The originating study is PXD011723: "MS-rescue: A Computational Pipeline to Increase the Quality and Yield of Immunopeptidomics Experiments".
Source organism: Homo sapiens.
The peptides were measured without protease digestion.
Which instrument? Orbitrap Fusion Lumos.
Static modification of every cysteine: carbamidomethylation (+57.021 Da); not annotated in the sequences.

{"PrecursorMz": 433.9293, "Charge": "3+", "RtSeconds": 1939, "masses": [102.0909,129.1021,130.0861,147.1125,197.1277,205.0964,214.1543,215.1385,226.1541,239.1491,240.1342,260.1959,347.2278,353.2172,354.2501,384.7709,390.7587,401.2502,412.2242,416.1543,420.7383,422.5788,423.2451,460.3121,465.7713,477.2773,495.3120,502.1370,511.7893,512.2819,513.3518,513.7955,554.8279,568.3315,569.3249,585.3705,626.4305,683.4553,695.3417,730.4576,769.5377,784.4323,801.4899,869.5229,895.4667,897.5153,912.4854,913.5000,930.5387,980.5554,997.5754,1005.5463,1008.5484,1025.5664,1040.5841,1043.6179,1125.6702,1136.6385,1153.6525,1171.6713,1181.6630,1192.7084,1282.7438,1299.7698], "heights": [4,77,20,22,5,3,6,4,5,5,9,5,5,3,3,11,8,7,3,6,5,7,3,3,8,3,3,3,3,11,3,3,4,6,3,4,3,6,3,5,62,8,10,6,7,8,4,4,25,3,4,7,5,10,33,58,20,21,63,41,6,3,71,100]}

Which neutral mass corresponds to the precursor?
Applying (m/z − 1.00728) × 3 yields 1298.766 Da.

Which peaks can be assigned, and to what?
147.1125 (y1), 260.1959 (y2), 347.2278 (y3), 460.3121 (y4), 730.4576 (y6), 801.4899 (y7), 401.2502 (y7++), 930.5387 (y8), 465.7713 (y8++), 1043.6179 (y9), 1171.6713 (y10), 420.7383 (b7++), 477.2773 (b8++), 1040.5841 (b9), 129.1021 (y1-H2O), 130.0861 (y1-NH3), 913.5000 (y8-NH3), 513.7955 (y9-NH3++), 239.1491 (b2-H2O), 240.1342 (b2-NH3), 353.2172 (b3-NH3), 412.2242 (b7-NH3++), 511.7893 (b9-H2O++), 512.2819 (b9-NH3++), 1136.6385 (b10-NH3), 568.3315 (b10-H2O++), 1299.7698 (parent)

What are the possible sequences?
KQLEANRLSLK
Chance of being right: 0.99

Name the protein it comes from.
Zinc finger CCHC domain-containing protein 9 (ZCCHC9, Q8N567), residues 40 to 50.